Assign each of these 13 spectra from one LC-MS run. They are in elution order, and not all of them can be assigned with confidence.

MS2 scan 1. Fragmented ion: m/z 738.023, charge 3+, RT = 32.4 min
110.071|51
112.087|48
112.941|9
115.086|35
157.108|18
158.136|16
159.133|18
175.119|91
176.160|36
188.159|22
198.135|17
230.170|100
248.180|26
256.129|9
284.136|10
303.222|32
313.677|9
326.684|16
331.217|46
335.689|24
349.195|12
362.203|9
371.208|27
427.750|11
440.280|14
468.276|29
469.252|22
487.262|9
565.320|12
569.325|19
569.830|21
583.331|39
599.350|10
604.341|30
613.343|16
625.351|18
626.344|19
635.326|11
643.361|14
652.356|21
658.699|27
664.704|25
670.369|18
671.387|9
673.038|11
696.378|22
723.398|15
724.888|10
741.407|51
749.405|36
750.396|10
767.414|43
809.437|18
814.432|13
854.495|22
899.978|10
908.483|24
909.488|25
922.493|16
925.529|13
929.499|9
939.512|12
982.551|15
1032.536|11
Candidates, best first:
1. [TMT6plex]-THTTALAGRS[Phospho]PS[Phospho]PASGRR: strong, 90%
2. [TMT6plex]-THTTALAGRS[Phospho]PSPAS[Phospho]GRR: very weak, 5%
These differ only in where the modification sits.
Formula: C82[13C]4H149N30[15N]O33P2; Protein match: Serine/arginine repetitive matrix protein 2 (SRRM2, Q9UQ35); Position in protein: 286-303; Organism: Homo sapiens
Annotation (top candidate): y1 175.119 | y6 643.361 | b1 331.217 | b2 468.276 | b3 569.325 | b4 670.369 | b4++ 335.689 | b5 741.407 | b5++ 371.208 | b6 854.495 | b6++ 427.750 | b7 925.529 | b8 982.551 | b9++ 569.830 | y1-H2O 157.108 | y6-H2O 625.351 | y8-H3PO4 809.437 | b4-H2O 652.356 | b4-H2O++ 326.684 | b5-H2O 723.398 | b5-H2O++ 362.203 | b10-H3PO4++ 604.341 | a1 303.222 | a2 440.280 | internal PAS 256.129 | internal PASGR 469.252 | immonium H 110.071 | immonium R-NH3 112.087 | tag ion 230.170

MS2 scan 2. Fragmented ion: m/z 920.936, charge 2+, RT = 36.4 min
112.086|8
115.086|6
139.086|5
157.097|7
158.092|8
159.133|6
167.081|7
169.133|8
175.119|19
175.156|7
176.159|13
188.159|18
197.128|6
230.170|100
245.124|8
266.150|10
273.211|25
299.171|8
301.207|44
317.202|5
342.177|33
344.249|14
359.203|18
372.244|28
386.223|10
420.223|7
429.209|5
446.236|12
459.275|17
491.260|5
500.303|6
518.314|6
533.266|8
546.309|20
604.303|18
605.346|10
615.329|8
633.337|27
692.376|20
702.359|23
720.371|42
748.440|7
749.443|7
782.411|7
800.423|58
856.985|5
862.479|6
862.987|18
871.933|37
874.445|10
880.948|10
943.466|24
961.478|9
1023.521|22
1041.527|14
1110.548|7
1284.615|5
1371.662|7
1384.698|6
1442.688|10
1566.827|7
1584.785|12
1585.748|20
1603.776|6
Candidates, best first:
1. [TMT6plex]-AASSSSPGS[Phospho]PVASSPSR: very strong, 99%
Formula: C69[13C]4H123N21[15N]O31P; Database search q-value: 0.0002; Protein match: Golgi-specific brefeldin A-resistance guanine nucleotide exchange factor 1 (GBF1, Q92538); Position in protein: 1777-1793; Organism: Homo sapiens
Annotation: y1 175.119 | y3 359.203 | y4 446.236 | y5 533.266 | y6 604.303 | y8 800.423 | b1 301.207 | b2 372.244 | b3 459.275 | b4 546.309 | b5 633.337 | b6 720.371 | b8 874.445 | y1-NH3 158.092 | y2-NH3 245.124 | y3-NH3 342.177 | y4-NH3 429.209 | y8-H2O 782.411 | y11-H3PO4 1023.521 | y12-H3PO4 1110.548 | y14-H3PO4 1284.615 | y16-H3PO4 1442.688 | b5-H2O 615.329 | b6-H2O 702.359 | b9-H3PO4 943.466 | b14-H3PO4 1384.698 | a1 273.211 | a2 344.249 | a4 518.314 | a5 605.346 | a6 692.376 | internal PV-CO 169.133 | internal PV 197.128 | immonium R-NH3 112.086 | tag ion 230.170

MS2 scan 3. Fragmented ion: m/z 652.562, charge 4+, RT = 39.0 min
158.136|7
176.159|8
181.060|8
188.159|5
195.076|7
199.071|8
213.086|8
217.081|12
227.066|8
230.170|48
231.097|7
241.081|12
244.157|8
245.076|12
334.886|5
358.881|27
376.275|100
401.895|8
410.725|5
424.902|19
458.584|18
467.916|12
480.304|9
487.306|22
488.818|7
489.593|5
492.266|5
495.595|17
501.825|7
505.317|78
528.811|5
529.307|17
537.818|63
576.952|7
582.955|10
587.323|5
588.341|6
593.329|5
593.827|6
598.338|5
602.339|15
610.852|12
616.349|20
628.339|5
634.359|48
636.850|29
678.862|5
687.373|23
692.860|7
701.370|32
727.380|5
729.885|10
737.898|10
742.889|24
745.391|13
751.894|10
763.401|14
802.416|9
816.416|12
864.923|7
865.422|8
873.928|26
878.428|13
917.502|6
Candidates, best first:
1. [TMT6plex]-K[TMT6plex]RSEDES[Phospho]ETEDEEEK[TMT6plex]: very strong, 99%
Formula: C95[13C]12H175N23[15N]3O46P; Protein match: DNA replication licensing factor MCM3 (MCM3, P25205); Position in protein: 666-680; Organism: Homo sapiens
Annotation: y1 376.275 | y2 505.317 | y3 634.359 | y4 763.401 | y5 878.428 | b4++ 480.304 | b5++ 537.818 | b5+++ 358.881 | b6++ 602.339 | b6+++ 401.895 | y2-H2O 487.306 | y2-H2O++ 244.157 | y3-H2O 616.349 | y4-H2O 745.391 | b5-H2O++ 528.811 | b5-NH3++ 529.307 | b6-H2O++ 593.329 | b6-NH3++ 593.827 | b7-H3PO4++ 636.850 | b8-H3PO4++ 701.370 | b9-H3PO4++ 751.894 | b10-H3PO4++ 816.416 | b11-H3PO4++ 873.928 | internal SE-H2O 199.071 | internal ET-H2O 213.086 | internal SE 217.081 | internal ED-H2O 227.066 | internal ET 231.097 | internal ED 245.076 | tag ion 230.170

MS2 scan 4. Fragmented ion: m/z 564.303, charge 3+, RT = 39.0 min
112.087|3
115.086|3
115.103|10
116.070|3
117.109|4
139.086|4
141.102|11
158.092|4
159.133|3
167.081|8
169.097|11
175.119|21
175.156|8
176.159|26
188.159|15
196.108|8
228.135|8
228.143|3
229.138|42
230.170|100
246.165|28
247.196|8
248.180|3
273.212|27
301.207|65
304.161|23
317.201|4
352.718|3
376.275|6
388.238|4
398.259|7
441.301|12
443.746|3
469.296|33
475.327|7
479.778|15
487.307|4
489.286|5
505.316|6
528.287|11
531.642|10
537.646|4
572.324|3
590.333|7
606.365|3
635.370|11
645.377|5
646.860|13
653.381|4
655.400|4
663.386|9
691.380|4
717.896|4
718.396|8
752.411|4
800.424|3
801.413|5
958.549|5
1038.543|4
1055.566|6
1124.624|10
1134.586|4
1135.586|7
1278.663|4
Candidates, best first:
1. [TMT6plex]-APAPS[Phospho]PAK[TMT6plex]EER: very strong, 99%
Formula: C65[13C]8H122N17[15N]2O24P; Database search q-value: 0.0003; Protein match: Paralemmin-1 (PALM, O75781); Position in protein: 120-130; Organism: Homo sapiens
Annotation: y1 175.119 | y2 304.161 | y6 958.549 | y6++ 479.778 | b1 301.207 | b2 398.259 | b3 469.296 | y1-NH3 158.092 | y8-H3PO4 1124.624 | y10-H3PO4++ 646.860 | b5-H3PO4 635.370 | b9-H3PO4++ 645.377 | a1 273.212 | a3 441.301 | p-H3PO4+++ 531.642 | internal PAK[TMT6plex]E 655.400 | immonium R-NH3 112.087 | tag ion 230.170

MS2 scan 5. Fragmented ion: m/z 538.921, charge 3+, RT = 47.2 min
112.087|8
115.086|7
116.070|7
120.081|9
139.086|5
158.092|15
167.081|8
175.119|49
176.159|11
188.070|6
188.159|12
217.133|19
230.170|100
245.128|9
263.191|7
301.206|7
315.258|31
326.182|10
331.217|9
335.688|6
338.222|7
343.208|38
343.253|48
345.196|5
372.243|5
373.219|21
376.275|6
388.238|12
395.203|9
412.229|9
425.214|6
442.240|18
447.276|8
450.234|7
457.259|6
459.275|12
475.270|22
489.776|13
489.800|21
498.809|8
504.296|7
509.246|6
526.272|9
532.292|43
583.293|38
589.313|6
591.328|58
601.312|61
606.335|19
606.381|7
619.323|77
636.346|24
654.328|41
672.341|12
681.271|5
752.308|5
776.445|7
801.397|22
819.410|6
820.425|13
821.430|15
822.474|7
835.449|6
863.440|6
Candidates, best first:
1. [TMT6plex]-TGSGSPFAGNS[Phospho]PAR: very strong, 99%
Formula: C62[13C]4H105N19[15N]O25P; Protein match: Zinc finger CCCH domain-containing protein 4 (ZC3H4, Q9UPT8); Position in protein: 1265-1278; Organism: Homo sapiens
Annotation: y1 175.119 | y3 343.208 | y6 681.271 | y7 752.308 | b1 331.217 | b2 388.238 | b3 475.270 | b4 532.292 | b5 619.323 | b7 863.440 | y1-NH3 158.092 | y3-NH3 326.182 | y4-H3PO4 412.229 | y5-H3PO4 526.272 | y6-H3PO4 583.293 | y7-H3PO4 654.328 | y8-H3PO4 801.397 | b3-H2O 457.259 | b5-H2O 601.312 | a3 447.276 | a4 504.296 | a5 591.328 | a7 835.449 | internal PF-CO 217.133 | internal PF 245.128 | immonium R-NH3 112.087 | immonium F 120.081 | tag ion 230.170

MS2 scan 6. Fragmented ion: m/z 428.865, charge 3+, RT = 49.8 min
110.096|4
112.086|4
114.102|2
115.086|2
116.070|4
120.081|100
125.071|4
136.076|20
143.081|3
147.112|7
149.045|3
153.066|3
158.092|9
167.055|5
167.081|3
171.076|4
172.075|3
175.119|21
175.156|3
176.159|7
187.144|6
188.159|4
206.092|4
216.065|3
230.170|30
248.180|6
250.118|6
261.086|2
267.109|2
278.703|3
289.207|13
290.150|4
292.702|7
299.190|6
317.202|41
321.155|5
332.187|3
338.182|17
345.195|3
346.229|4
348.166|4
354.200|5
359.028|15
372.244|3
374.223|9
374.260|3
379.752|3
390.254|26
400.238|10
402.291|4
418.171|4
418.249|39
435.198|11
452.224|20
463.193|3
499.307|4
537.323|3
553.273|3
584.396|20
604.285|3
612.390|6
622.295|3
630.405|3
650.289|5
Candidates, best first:
1. [TMT6plex]-STFS[Phospho]TNYR: strong, 90%
2. [TMT6plex]-STFST[Phospho]NYR: very weak, 10%
These differ only in where the modification sits.
Formula: C50[13C]4H83N13[15N]O20P; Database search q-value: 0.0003; Protein match: Keratin, type I cytoskeletal 18 (KRT18, P05783); Position in protein: 7-14; Organism: Homo sapiens
Annotation (top candidate): y1 175.119 | y2 338.182 | y3 452.224 | y4 553.273 | b1 317.202 | b2 418.249 | y1-NH3 158.092 | y2-NH3 321.155 | y3-NH3 435.198 | y5-H3PO4 622.295 | b2-H2O 400.238 | a1 289.207 | a2 390.254 | a3 537.323 | immonium R-NH3 112.086 | immonium F 120.081 | immonium Y 136.076 | tag ion 230.170

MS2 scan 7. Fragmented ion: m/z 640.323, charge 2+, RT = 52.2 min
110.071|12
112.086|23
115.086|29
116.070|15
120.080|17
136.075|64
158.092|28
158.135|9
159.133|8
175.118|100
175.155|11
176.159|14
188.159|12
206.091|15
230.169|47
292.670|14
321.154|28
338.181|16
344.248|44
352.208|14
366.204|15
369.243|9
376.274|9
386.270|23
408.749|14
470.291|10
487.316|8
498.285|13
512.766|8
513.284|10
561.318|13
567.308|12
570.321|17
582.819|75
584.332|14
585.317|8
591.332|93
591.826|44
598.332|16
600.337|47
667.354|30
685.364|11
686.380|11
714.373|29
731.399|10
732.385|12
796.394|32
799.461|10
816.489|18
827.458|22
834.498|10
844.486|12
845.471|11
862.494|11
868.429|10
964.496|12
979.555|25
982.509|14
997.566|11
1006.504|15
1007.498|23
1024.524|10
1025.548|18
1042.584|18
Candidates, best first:
1. [TMT6plex]-RES[Phospho]FLYR: very strong, 99%
Formula: C52[13C]4H88N14[15N]O17P; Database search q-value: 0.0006
Annotation: y1 175.118 | y2 338.181 | y4 598.332 | b1 386.270 | y1-NH3 158.092 | y2-NH3 321.154 | y5-H3PO4 667.354 | y6-H3PO4 796.394 | b2-NH3 498.285 | b3-H3PO4 584.332 | b4-H3PO4 731.399 | b4-H3PO4++ 366.204 | b5-H3PO4 844.486 | a2 487.316 | p-H3PO4++ 591.332 | immonium R-NH3 112.086 | immonium F 120.080 | immonium Y 136.075 | tag ion 230.169

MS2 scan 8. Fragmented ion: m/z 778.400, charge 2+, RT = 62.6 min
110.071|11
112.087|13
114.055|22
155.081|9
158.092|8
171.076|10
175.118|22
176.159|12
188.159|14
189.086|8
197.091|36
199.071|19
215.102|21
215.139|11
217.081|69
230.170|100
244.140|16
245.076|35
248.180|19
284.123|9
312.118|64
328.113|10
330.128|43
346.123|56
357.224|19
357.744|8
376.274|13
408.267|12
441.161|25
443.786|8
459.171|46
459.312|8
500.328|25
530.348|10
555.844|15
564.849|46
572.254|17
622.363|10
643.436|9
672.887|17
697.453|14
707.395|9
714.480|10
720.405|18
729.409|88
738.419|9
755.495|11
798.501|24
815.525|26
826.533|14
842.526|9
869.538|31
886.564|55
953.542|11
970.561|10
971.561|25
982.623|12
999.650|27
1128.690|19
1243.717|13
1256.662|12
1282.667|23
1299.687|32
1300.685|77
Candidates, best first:
1. [Acetyl]-ATDELATK[TMT6plex]LS[Phospho]R: very strong, 99%
Formula: C60[13C]4H112N16[15N]O25P; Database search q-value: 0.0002; Protein match: EF-hand domain-containing protein D2 (EFHD2, Q96C19); Position in protein: 2-12; Organism: Homo sapiens
Annotation: y1 175.118 | b1 114.055 | b2 215.102 | b3 330.128 | b4 459.171 | b5 572.254 | y1-NH3 158.092 | y2-H3PO4 244.140 | y3-H3PO4 357.224 | y4-H3PO4 714.480 | y5-H3PO4 815.525 | y5-H3PO4++ 408.267 | y6-H3PO4 886.564 | y6-H3PO4++ 443.786 | y7-H3PO4 999.650 | y7-H3PO4++ 500.328 | y8-H3PO4 1128.690 | y8-H3PO4++ 564.849 | y9-H3PO4 1243.717 | y9-H3PO4++ 622.363 | y10-H3PO4++ 672.887 | b2-H2O 197.091 | b3-H2O 312.118 | b4-H2O 441.161 | p-H3PO4++ 729.409 | internal TD-CO 189.086 | internal TD-H2O 199.071 | internal TD 217.081 | internal DE 245.076 | internal TDE-H2O 328.113 | internal TDE 346.123 | internal TK[TMT6plex] 459.312 | internal ATK[TMT6plex] 530.348 | internal LATK[TMT6plex] 643.436 | immonium R-NH3 112.087 | tag ion 230.170

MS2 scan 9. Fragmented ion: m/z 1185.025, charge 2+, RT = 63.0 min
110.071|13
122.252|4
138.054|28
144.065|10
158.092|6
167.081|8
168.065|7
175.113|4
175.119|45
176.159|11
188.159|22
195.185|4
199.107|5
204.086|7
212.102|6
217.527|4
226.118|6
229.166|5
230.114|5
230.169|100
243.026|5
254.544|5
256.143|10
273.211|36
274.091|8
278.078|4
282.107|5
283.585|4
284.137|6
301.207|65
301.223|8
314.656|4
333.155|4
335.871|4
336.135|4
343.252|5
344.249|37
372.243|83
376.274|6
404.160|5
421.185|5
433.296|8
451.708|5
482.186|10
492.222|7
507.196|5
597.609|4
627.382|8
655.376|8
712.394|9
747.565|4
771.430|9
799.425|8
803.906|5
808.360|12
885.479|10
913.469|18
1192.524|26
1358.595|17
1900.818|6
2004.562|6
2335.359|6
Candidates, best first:
1. [TMT6plex]-AAPWGSNPS[Phospho]PSAESTQAMDR: very strong, 98%
Formula: C93[13C]4H151N27[15N]O37PS; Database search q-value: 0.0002; Protein match: Dedicator of cytokinesis protein 7 (DOCK7, Q96N67); Position in protein: 938-957; Organism: Homo sapiens
Annotation: y1 175.119 | y3 421.185 | y4 492.222 | y7 808.360 | y11 1192.524 | b1 301.207 | b2 372.243 | b4 655.376 | b5 712.394 | b6 799.425 | b7 913.469 | y1-NH3 158.092 | y3-NH3 404.160 | y13-H3PO4 1358.595 | a1 273.211 | a2 344.249 | a4 627.382 | a6 771.430 | a7 885.479 | internal NP 212.102 | internal TQ 230.114 | internal PW-CO 256.143 | internal PW 284.137 | tag ion 230.169

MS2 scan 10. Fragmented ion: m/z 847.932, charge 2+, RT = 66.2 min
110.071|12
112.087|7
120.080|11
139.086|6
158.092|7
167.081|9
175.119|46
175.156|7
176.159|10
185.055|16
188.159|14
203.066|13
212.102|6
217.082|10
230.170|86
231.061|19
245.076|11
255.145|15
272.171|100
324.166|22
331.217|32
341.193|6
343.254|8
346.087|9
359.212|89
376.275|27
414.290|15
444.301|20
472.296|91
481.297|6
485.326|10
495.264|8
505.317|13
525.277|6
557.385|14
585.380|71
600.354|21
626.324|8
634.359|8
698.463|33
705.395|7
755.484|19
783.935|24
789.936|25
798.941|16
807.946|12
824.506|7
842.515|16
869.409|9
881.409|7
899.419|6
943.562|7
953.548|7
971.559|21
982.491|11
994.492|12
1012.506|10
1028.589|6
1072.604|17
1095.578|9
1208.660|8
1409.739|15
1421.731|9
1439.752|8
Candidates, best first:
1. [TMT6plex]-ELILGSETPSS[Phospho]PR: strong, 95%
Formula: C67[13C]4H121N17[15N]O27P; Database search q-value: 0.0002; Protein match: Adrenocortical dysplasia protein homolog (ACD, Q96AP0); Position in protein: 15-27; Organism: Homo sapiens
Annotation: y1 175.119 | y2 272.171 | b1 359.212 | b2 472.296 | b3 585.380 | b4 698.463 | b5 755.484 | b6 842.515 | b7 971.559 | b8 1072.604 | y1-NH3 158.092 | y2-NH3 255.145 | y3-H3PO4 341.193 | y5-H3PO4 525.277 | y6-H3PO4 626.324 | y9-H3PO4 899.419 | y10-H3PO4 1012.506 | b6-H2O 824.506 | b7-H2O 953.548 | a1 331.217 | a2 444.301 | a3 557.385 | a7 943.562 | p-H3PO4++ 798.941 | internal SE 217.082 | immonium R-NH3 112.087 | tag ion 230.170

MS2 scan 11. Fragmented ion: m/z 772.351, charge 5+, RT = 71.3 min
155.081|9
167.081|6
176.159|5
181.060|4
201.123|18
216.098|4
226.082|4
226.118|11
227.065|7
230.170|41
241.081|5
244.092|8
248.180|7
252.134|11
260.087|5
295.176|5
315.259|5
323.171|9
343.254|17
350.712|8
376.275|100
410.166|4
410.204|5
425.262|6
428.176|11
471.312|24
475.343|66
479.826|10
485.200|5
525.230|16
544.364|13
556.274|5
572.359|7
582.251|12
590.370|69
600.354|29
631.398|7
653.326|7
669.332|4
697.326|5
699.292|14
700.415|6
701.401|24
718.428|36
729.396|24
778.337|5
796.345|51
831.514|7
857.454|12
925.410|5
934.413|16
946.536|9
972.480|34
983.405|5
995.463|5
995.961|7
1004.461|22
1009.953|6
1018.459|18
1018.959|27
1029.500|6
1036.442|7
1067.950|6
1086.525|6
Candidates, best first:
1. [TMT6plex]-LQEEQDGGS[Phospho]S[Phospho]DEDRAGPAPPGASDGVDIQDVK[TMT6plex]: moderate, 75%
2. [TMT6plex]-LQEEQDGGS[Phospho]SDEDRAGPAPPGAS[Phospho]DGVDIQDVK[TMT6plex]: very weak, 10%
3. [TMT6plex]-LQEEQDGGSS[Phospho]DEDRAGPAPPGAS[Phospho]DGVDIQDVK[TMT6plex]: very weak, 5%
These differ only in where the modification sits.
Protein match: Probable ATP-dependent RNA helicase DHX34 (DHX34, Q14147); Position in protein: 741-772; Organism: Homo sapiens
Annotation (top candidate): y1 376.275 | y2 475.343 | y3 590.370 | y4 718.428 | y5 831.514 | y6 946.536 | b1 343.254 | b2 471.312 | b3 600.354 | b4 729.396 | b5 857.454 | b6 972.480 | b7 1029.500 | b8 1086.525 | y4-H2O 700.415 | y4-NH3 701.401 | y4-H2O++ 350.712 | b16-H3PO4++ 983.405 | a1 315.259 | a3 572.359 | internal GP 155.081 | internal GAS 216.098 | internal AGP 226.118 | internal QD 244.092 | internal PPG 252.134 | internal SDG 260.087 | internal GPAP 323.171 | internal PPGAS 410.204 | internal PGASD 428.176 | internal PGASDG 485.200 | internal PPGASD 525.230 | tag ion 230.170

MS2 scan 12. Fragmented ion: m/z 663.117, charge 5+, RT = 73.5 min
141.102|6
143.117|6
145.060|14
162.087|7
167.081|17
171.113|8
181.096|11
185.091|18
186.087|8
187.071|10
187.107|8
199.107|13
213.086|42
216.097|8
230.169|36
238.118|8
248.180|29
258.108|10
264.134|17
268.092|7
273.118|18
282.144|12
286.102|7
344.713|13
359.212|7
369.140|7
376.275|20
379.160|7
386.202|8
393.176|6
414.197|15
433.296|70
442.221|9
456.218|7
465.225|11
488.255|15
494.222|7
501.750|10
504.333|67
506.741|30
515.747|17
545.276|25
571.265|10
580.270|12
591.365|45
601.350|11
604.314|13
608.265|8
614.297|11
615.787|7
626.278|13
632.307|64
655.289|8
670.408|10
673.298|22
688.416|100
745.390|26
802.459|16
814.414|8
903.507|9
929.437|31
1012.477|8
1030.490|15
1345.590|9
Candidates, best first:
1. [TMT6plex]-EEGSLS[Phospho]DTEADAVSGQLPDPTTNPSAGK[TMT6plex]: strong, 95%
Formula: C129[13C]8H222N33[15N]2O57P; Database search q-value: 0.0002; Protein match: Leucine-rich repeat-containing protein 47 (LRRC47, Q8N1G4); Position in protein: 515-542; Organism: Homo sapiens
Annotation: y1 376.275 | y2 433.296 | y3 504.333 | y4 591.365 | y5 688.416 | y5++ 344.713 | y6 802.459 | y7 903.507 | b1 359.212 | b2 488.255 | b3 545.276 | b4 632.307 | b5 745.390 | y5-H2O 670.408 | b4-H2O 614.297 | b6-H3PO4 814.414 | b7-H3PO4 929.437 | b8-H3PO4 1030.490 | b11-H3PO4 1345.590 | a4 604.314 | internal AV-CO 143.117 | internal GS 145.060 | internal PS-H2O 167.081 | internal AV 171.113 | internal PT-H2O 181.096 | internal PS 185.091 | internal GQ 186.087 | internal EG 187.071 | internal VS 187.107 | internal PT 199.107 | internal PD 213.086 | internal TN 216.097 | internal ADA 258.108 | internal SGQ 273.118 | internal SGQL 386.202 | internal PTTN 414.197 | internal PDPTTN 626.278 | tag ion 230.169

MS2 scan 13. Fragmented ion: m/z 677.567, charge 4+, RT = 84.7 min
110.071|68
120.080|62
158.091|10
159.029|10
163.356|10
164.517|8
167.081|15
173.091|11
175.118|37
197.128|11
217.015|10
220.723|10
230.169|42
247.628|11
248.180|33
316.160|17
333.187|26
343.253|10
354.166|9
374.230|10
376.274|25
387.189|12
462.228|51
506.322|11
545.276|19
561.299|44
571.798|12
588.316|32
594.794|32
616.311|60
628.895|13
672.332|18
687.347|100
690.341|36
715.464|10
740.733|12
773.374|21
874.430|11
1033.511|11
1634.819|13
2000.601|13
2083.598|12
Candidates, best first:
1. [TMT6plex]-EEGAAPS[Phospho]PTHVAELATM[Oxidation]EVESAR: moderate, 75%
2. [TMT6plex]-EEGAAPSPT[Phospho]HVAELATM[Oxidation]EVESAR: very weak, 15%
These differ only in where the modification sits.
Protein match: Sorting nexin-15 (SNX15, Q9NRS6); Position in protein: 221-243; Organism: Homo sapiens
Annotation (top candidate): y1 175.118 | y3 333.187 | y4 462.228 | y5 561.299 | y6 690.341 | b3 545.276 | b4 616.311 | b5 687.347 | y1-NH3 158.091 | y3-NH3 316.160 | y6-H2O 672.332 | y7-CH4SO 773.374 | b10-H3PO4++ 594.794 | a4 588.316 | internal AT 173.091 | internal VESA 387.189 | immonium H 110.071 | tag ion 230.169

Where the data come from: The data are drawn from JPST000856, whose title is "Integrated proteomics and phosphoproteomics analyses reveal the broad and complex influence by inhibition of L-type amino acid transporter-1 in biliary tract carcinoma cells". The sample derives from Homo sapiens. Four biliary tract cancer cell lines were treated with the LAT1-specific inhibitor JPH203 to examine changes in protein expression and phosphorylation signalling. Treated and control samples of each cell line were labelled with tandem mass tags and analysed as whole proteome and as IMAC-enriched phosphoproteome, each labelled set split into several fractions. Experimental condition: strain: KKU-100; material: biliary tract cancer cells; extract: IMAC phosphopeptide enrichment. Digestion protease: trypsin. The measurements were made on Q Exactive.